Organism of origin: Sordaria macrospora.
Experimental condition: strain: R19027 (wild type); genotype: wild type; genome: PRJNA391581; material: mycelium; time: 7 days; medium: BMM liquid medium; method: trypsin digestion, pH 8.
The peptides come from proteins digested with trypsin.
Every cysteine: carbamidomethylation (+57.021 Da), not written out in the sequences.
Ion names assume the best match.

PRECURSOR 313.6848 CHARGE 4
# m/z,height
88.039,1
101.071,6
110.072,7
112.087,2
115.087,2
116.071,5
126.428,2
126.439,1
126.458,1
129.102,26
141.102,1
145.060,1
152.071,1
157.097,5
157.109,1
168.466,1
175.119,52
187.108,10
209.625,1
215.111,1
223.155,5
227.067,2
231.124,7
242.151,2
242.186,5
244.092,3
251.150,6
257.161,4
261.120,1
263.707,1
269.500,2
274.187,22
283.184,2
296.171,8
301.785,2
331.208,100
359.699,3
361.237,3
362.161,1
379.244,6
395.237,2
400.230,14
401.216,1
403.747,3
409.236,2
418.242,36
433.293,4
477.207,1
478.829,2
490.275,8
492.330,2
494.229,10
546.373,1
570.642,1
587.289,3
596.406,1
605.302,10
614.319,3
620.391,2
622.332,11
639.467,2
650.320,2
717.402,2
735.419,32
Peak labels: y1 = 175.119 | y2 = 274.187 | y3 = 331.208 | y4 = 418.242 | y4^2 = 209.625 | b2 = 242.186 | b3 = 379.244 | b4 = 492.330 | b5 = 620.391 | b6 = 735.419 | y1-18 = 157.109 | y2-17 = 257.161 | y4-18 = 400.230 | y4-17 = 401.216 | y6-18 = 614.319 | b3-18 = 361.237 | b6-18 = 717.402 | b6-17^2 = 359.699 | b7-17^2 = 409.236 | GV-28 internal = 129.102 | SG internal = 145.060 | GV internal = 157.097 | VS internal = 187.108 | HI-28 internal = 223.155 | IQ internal = 242.151 | QD internal = 244.092 | HI internal = 251.150 | imm D = 88.039 | imm Q = 101.071 | imm H = 110.072 | imm R-17 = 112.087
Likeliest peptide: IKHIQDVSGVR, very high, 99%
PTMs: none
Elemental formula: C54H94N18O16
Error: +0.5 ppm
Share of listed intensity explained: 78%
Backbone bonds with an ion: 9 of 10
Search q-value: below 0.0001
Source protein: K Homology domain-containing protein (SMACR_00067, A0A8S8ZHL5)
Position in protein: 158-168
Taxon: Sordaria macrospora
Observed mass: 1250.710 Da